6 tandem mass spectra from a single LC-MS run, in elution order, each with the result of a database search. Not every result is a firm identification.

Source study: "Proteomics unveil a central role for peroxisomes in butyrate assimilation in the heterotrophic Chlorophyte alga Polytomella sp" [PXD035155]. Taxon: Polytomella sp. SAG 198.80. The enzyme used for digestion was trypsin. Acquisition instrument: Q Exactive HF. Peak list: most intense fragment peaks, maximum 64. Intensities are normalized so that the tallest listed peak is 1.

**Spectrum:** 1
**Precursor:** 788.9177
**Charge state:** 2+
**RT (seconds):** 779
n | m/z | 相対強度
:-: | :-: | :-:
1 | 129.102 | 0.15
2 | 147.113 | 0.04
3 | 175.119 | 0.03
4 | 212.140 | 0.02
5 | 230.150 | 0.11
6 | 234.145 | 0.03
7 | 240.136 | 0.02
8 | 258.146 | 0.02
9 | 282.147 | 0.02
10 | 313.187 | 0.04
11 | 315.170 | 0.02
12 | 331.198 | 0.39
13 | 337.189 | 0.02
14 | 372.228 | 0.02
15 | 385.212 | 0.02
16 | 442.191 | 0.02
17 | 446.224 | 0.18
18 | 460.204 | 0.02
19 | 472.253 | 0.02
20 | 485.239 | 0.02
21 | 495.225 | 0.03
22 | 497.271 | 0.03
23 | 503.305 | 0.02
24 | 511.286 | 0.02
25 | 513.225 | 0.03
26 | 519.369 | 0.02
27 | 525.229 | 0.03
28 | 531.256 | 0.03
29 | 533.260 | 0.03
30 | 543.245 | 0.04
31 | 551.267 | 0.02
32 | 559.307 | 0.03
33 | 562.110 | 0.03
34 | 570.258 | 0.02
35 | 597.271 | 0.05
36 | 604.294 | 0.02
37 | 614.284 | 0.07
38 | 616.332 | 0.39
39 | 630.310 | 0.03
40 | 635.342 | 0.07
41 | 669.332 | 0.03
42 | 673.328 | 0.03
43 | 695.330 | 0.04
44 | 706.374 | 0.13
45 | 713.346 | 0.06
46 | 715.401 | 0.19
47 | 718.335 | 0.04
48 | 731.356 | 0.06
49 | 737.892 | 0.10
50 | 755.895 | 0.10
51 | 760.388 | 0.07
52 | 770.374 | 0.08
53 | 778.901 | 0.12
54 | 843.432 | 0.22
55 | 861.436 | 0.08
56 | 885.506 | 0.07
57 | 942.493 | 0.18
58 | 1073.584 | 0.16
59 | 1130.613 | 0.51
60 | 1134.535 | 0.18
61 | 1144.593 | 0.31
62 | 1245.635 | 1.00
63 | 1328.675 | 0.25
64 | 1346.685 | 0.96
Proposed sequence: TKTN[Deamidated]GSTVAVGIDPSK with an M+1 precursor
Confidence: 90%
Also possible: none in contention
From protein: KOW domain-containing protein (PPAR00522_LOCUS8717, A0A7S0UUH6)
Location: 87-102
Labelled peaks:
| m/z | ion |
|---|---|
| 147.11 | y1+ +K |
| 234.15 | y2+ +S |
| 559.31 | y5+ +IDP |
| 616.33 | y6+ +G |
| 715.40 | y7+ +V |
| 885.51 | y9+ +VA |
| 1073.58 | y11+ +ST |
| 1346.69 | y14+ +TN[Deamidated]G |
| 737.89 | y15++ +K |
| 230.15 | b2+ +TK |
| 331.20 | b3+ +T |
| 446.22 | b4+ +N[Deamidated] |
| 861.44 | b9+ |
| 1130.61 | b12+ +VGI |
| 1245.64 | b13+ +D |
| 129.10 | y1-H2O+ |
| 385.21 | y8-NH3++ |
| 1328.68 | y14-H2O+ |
| 212.14 | b2-H2O+ |
| 313.19 | b3-H2O+ |
| 485.24 | b5-H2O+ |
| 942.49 | b10-H2O+ |

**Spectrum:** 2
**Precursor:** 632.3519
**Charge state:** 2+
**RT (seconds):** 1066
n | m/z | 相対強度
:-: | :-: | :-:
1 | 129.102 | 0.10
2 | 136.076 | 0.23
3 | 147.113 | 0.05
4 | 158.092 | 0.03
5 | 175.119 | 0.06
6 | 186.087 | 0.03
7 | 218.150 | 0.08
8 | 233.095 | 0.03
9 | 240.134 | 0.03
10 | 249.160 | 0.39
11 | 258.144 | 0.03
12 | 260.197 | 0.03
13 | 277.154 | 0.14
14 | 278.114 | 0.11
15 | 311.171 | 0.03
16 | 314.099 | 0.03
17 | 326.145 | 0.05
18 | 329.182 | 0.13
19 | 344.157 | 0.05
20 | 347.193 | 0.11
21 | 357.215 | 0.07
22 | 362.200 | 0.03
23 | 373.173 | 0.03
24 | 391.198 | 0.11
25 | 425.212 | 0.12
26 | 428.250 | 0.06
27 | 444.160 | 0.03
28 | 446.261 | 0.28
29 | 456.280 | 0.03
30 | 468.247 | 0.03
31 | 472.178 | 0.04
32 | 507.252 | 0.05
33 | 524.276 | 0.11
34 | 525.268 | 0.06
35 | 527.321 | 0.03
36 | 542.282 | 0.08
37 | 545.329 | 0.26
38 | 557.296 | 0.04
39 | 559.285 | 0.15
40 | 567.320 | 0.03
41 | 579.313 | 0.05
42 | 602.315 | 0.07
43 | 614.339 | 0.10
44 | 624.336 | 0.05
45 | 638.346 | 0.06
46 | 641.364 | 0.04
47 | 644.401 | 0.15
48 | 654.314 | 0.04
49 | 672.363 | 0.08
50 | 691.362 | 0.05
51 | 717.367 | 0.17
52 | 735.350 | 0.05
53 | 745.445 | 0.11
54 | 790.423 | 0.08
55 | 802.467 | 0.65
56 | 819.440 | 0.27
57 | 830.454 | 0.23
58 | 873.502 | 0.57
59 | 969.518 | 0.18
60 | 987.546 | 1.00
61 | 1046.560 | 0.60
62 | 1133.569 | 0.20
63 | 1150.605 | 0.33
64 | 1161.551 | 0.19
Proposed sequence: SKGGIFLPESAR with an M+2 precursor
Confidence: 75%
Also possible: none in contention
Labelled peaks:
| m/z | ion |
|---|---|
| 175.12 | y1+ +R |
| 559.29 | y5+ |
| 672.36 | y6+ +L |
| 819.44 | y7+ +F |
| 1046.56 | y10+ +GGI |
| 158.09 | y1-NH3+ |
| 579.31 | y11-NH3++ |

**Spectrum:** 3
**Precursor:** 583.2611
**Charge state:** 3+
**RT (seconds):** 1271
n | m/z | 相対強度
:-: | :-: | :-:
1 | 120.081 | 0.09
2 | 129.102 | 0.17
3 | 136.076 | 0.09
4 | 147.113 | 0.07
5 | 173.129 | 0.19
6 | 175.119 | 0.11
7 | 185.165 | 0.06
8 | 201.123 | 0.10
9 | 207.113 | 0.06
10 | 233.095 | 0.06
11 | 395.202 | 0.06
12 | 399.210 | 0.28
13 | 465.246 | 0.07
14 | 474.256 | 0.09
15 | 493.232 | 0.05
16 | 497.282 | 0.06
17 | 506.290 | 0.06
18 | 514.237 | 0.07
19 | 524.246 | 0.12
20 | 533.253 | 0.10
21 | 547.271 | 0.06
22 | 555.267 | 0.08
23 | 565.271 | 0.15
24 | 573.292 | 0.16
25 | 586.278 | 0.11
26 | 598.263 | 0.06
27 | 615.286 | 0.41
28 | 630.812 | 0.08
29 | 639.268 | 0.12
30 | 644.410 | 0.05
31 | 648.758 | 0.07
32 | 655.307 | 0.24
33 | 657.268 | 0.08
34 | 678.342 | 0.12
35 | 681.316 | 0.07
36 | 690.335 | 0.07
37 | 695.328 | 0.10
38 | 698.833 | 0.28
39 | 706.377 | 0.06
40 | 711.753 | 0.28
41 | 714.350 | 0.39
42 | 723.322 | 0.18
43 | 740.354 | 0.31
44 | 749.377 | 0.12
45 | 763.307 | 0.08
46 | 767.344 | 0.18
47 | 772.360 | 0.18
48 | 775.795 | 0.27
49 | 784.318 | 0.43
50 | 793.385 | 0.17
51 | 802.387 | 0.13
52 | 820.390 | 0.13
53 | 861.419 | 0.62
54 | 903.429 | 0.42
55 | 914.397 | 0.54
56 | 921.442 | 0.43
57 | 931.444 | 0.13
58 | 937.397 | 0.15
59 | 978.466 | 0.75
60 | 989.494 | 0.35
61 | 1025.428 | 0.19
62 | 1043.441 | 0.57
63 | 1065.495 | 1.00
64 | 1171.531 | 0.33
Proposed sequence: MESDIKEFQDEYGR with an M+1 precursor
Confidence: 99%
Also possible: none in contention
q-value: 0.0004
From protein: Uncharacterized protein (PPAR00522_LOCUS6837, A0A7S0UWH9)
Location: 176-189
Labelled peaks:
| m/z | ion |
|---|---|
| 175.12 | y1+ +R |
| 395.20 | y3+ +YG |
| 524.25 | y4+ +E |
| 639.27 | y5+ +D |
| 767.34 | y6+ +Q |
| 914.40 | y7+ +F |
| 1043.44 | y8+ +E |
| 1171.53 | y9+ +K |
| 586.28 | y9++ |
| 1025.43 | y8-H2O+ |
| 233.10 | a2+ |
| 120.08 | Imm-F |
| 136.08 | Imm-Y |

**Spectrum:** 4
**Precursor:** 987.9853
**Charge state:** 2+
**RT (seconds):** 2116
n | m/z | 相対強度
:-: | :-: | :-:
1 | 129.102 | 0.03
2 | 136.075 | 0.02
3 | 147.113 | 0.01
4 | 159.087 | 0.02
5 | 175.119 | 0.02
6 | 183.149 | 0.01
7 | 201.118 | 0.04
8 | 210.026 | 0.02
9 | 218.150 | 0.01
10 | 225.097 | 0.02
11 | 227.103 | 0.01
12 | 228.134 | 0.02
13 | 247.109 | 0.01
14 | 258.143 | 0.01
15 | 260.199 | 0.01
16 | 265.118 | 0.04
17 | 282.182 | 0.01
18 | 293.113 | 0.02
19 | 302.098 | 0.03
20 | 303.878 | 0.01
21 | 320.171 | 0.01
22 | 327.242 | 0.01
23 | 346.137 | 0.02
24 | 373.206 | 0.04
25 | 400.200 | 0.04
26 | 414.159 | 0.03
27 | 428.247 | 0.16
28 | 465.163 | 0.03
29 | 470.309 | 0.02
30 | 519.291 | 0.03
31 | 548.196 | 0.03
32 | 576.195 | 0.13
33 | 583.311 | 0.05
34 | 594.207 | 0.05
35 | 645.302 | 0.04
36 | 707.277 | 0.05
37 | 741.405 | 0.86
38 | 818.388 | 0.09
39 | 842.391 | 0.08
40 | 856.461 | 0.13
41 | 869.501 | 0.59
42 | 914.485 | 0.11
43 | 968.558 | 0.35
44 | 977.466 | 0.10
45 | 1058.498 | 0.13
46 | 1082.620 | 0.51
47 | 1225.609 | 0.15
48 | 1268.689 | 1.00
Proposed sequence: EYADDIWNVKPC[Propionamide]RPVV
Confidence: 70%
Also possible: none in contention
Labelled peaks:
| m/z | ion |
|---|---|
| 470.31 | y4+ |
| 741.41 | y6+ +PC[Propionamide] |
| 869.50 | y7+ +K |
| 968.56 | y8+ +V |
| 1082.62 | y9+ +N |
| 1268.69 | y10+ +W |
| 293.11 | b2+ +EY |
| 594.21 | b5+ +ADD |
| 707.28 | b6+ +I |
| 346.14 | b3-H2O+ |
| 576.20 | b5-H2O+ |
| 265.12 | a2+ |
| 302.10 | internal ADD |
| 400.20 | internal WNV |
| 465.16 | internal YADD |
| 136.08 | Imm-Y |

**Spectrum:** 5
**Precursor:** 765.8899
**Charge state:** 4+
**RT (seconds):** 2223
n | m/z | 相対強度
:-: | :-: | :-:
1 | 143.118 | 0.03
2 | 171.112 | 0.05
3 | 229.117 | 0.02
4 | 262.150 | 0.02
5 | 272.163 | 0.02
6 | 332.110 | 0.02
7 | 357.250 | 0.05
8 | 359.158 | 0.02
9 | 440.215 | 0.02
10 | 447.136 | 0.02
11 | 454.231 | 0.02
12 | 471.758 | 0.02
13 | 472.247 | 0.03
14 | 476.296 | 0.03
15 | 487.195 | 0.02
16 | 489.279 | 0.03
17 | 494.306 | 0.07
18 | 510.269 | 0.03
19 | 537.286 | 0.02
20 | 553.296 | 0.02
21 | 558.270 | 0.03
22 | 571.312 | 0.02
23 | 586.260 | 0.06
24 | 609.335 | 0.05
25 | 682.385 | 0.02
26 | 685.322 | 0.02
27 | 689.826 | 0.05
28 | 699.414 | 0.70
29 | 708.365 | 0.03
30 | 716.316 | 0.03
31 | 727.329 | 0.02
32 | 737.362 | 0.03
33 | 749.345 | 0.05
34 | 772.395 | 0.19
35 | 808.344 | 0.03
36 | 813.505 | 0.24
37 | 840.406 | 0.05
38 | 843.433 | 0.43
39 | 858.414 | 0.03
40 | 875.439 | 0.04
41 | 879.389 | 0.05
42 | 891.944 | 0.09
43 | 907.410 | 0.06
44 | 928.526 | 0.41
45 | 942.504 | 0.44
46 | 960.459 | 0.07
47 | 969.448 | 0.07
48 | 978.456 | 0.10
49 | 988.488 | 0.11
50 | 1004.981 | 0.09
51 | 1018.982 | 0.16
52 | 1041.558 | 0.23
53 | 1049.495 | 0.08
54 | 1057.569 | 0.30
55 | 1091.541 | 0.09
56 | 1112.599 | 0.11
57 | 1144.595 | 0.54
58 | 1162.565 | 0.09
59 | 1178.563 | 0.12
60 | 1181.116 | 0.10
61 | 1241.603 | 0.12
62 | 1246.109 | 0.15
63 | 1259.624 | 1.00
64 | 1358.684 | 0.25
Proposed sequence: IGTAEVESALVAHPQC[Carbamidomethyl]AE[Methyl]AAVVAYDHPIK
Confidence: 80%
Also possible: none in contention
Labelled peaks:
| m/z | ion |
|---|---|
| 357.25 | y3+ +PIK |
| 494.31 | y4+ +H |
| 609.34 | y5+ +D |
| 772.40 | y6+ +Y |
| 843.43 | y7+ +A |
| 942.50 | y8+ +V |
| 471.76 | y8++ |
| 1041.56 | y9+ +V |
| 1112.60 | y10+ +A |
| 891.94 | y16++ |
| 960.46 | y17++ +H |
| 1181.12 | y22++ |
| 171.11 | b2+ +IG |
| 272.16 | b3+ +T |
| 472.25 | b5+ +AE |
| 571.31 | b6+ +V |
| 858.41 | b9+ +ESA |
| 476.30 | y4-H2O+ |
| 454.23 | b5-H2O+ |
| 553.30 | b6-H2O+ |
| 840.41 | b9-H2O+ |
| 143.12 | a2+ |
| 359.16 | internal GTAE |
| 487.20 | internal AYDH |

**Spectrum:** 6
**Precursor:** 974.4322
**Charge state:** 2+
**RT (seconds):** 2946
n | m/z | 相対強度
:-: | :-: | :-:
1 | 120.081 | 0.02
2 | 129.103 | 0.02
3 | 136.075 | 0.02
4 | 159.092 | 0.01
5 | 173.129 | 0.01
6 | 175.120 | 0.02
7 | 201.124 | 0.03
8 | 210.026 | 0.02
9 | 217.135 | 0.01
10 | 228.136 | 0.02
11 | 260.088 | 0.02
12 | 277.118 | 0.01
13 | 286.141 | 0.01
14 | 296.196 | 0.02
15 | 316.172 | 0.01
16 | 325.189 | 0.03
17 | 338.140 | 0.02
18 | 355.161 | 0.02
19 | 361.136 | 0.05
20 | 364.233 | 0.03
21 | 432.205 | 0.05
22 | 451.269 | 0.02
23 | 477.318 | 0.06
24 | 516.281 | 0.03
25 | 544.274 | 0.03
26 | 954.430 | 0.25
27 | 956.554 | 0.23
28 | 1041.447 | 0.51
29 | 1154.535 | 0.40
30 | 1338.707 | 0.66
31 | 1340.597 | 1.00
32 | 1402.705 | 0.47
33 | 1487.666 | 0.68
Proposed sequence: TSGDVFGEISLMYDC[Carbamidomethyl]PR with an M+1 precursor
Confidence: 99%
Also possible: none in contention
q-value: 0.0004
From protein: cGMP-dependent protein kinase (PPAR00522_LOCUS3358, A0A7S0USJ8)
Location: 131-147
Labelled peaks:
| m/z | ion |
|---|---|
| 175.12 | y1+ +R |
| 432.21 | y3+ +C[Carbamidomethyl]P |
| 954.43 | y7+ |
| 1041.45 | y8+ +S |
| 1154.54 | y9+ +I |
| 1340.60 | y11+ +GE |
| 1487.67 | y12+ +F |
| 361.14 | b4+ |
| 173.13 | internal IS-CO |
| 201.12 | internal IS |
| 260.09 | internal SGD |
| 120.08 | Imm-F |
| 136.08 | Imm-Y |